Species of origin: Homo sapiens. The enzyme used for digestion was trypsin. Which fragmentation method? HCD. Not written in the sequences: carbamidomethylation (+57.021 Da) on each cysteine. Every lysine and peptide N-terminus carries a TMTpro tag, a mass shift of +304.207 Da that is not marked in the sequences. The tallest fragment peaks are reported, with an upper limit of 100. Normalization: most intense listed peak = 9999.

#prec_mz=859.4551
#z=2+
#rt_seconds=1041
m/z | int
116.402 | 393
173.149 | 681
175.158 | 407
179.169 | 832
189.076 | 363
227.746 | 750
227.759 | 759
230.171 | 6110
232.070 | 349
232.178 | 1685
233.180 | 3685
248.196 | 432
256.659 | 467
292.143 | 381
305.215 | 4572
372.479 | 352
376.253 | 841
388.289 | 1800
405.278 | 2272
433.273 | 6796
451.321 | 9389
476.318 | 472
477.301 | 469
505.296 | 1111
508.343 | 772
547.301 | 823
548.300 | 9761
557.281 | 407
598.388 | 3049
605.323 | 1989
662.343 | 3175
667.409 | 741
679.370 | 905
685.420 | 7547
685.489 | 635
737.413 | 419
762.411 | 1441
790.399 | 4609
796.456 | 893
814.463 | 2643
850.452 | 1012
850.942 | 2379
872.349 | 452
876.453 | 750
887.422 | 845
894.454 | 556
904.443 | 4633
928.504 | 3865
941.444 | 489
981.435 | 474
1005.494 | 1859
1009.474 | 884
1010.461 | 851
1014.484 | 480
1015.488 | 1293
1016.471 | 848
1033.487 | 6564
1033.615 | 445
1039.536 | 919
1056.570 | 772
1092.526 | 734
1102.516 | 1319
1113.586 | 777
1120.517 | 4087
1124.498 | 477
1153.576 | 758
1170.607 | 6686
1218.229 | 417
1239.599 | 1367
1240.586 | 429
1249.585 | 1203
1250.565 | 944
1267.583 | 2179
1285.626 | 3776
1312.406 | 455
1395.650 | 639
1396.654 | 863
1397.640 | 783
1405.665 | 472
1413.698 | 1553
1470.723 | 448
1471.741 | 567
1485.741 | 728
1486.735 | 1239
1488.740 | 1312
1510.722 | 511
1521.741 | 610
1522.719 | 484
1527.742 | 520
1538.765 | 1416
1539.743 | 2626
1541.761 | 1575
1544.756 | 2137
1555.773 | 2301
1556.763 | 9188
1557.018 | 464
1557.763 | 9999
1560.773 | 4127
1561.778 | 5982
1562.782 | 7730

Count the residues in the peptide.
Length: 10 residues.

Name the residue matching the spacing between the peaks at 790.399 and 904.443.
The match is asparagine (N): gap 114.044, residue mass 114.043.

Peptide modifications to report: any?
Modifications to report: none.

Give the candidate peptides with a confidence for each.
QDGGQNESFK [99%]

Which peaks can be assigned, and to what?
y1 (451.321), y2 (598.388), y3 (685.420), y4 (814.463), y5 (928.504), y6 (1056.570), y7 (1113.586), y8 (1170.607), y9 (1285.626), b1 (433.273), b2 (548.300), b3 (605.323), b4 (662.343), b5 (790.399), b6 (904.443), b7 (1033.487), b8 (1120.517), b9 (1267.583), y3-H2O (667.409), y4-H2O (796.456), y6-NH3 (1039.536), y8-NH3 (1153.576), b6-NH3 (887.422), b8-H2O (1102.516), b9-H2O (1249.585), b9-NH3 (1250.565), a1 (405.278), a5 (762.411), a6 (876.453), a7 (1005.494), a8 (1092.526), a9 (1239.599), parent-H2O++ (850.452), parent-NH3++ (850.942), whole tag (305.215)